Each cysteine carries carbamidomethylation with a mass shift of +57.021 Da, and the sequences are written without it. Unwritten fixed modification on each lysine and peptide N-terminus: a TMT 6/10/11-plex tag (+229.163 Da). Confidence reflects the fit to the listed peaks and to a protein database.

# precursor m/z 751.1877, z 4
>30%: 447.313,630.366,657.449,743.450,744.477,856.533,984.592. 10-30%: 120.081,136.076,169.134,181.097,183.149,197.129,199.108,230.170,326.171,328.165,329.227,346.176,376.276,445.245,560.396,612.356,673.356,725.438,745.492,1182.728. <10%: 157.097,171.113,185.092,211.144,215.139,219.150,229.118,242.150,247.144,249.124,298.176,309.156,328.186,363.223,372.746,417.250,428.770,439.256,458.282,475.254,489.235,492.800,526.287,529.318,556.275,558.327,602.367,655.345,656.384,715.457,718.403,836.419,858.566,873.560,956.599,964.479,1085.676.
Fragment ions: imm. F at 120.081, imm. Y at 136.076, int. SP-CO at 157.097, int. PV-CO at 169.134, int. PT-CO at 171.113, int. PT-H2O at 181.097, int. PL-CO at 183.149, int. SP at 185.092, int. PV at 197.129, int. PT at 199.108, int. PL at 211.144, int. TL at 215.139, int. FV-CO at 219.150, int. ID at 229.118, whole tag at 230.170, int. IQ at 242.150, int. FV at 247.144, int. TF at 249.124, int. ISP at 298.176, int. PVE at 326.171, int. PTF-H2O at 328.165, int. VID at 328.186, int. PTF at 346.176, y5^2+ at 372.746, y1 at 376.276, int. PVEI at 439.256, int. PTFV at 445.245, y2 at 447.313, b2 at 458.282, int. FVID at 475.254, int. IDYP at 489.235, int. PVEIS at 526.287, b3 at 529.318, int. PTFVI at 558.327, y3 at 560.396, a4 at 602.367, b4-H2O at 612.356, b4 at 630.366, y4 at 657.449, int. PTFVID at 673.356, a5 at 715.457, b5-H2O at 725.438, b5 at 743.450, y5 at 744.477, y5 isotope at 745.492, b6 at 856.533, a7 at 956.599, b7 at 984.592, y8 at 1085.676
Peptide matches: {"VEATLIQPTFVIDYPVEISPLAK": "confident"}
Mods: only the fixed ones
Calculated mass: 3000.7193 Da
Precursor error: +0.8 ppm
Intensity explained: 89%
Cleavages seen: 12 of 22
Source protein: Lysine--tRNA ligase (lysS, Q31KH4)
Residues: 372-394
Organism: Synechococcus elongatus
Residues the ladder does not order: V1-E2, P8-P15, V16-I18

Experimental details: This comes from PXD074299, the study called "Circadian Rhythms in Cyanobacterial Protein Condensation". Organism: Synechococcus elongatus PCC 7942 = FACHB-805. Sample conditions: strain: PCC 7942; time: dawn; extract: insoluble pellet fraction. The digesting enzyme was trypsin. The spectra come from Orbitrap Fusion Lumos, and fragmentation was by HCD.